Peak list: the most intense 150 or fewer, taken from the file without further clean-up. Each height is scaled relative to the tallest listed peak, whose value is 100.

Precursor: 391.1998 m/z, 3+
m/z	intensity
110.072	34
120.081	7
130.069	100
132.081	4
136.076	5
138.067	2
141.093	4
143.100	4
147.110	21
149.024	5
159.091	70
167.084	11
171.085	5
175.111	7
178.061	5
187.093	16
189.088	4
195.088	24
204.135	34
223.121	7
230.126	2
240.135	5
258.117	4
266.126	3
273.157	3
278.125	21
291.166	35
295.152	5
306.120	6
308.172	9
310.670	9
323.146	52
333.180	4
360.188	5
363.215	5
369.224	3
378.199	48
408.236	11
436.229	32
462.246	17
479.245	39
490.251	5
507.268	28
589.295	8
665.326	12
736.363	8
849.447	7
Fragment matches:
204.135	y2
291.166	y3
378.199	y4
479.245	y5
665.326	y6
736.363	y7
849.447	y8
323.146	b3
436.229	b4
507.268	b5
273.157	y3-18
360.188	y4-18
295.152	a3
408.236	a4
189.088	int(TS)
195.088	int(GH)
308.172	int(GHI)
110.072	H immonium
159.091	W immonium
Top hit: (+57.02)-AGHIAWTSSGK (prob. 0.45) / AGH(+57.02)IAWTSSGK (prob. 0.30)
Localization is not certain.

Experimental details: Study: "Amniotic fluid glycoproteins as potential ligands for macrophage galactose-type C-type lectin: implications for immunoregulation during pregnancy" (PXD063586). Biological source: Homo sapiens. The sample: material: amniotic fluid. Proteins were subjected to digestion with trypsin. Measured on Orbitrap Exploris 480.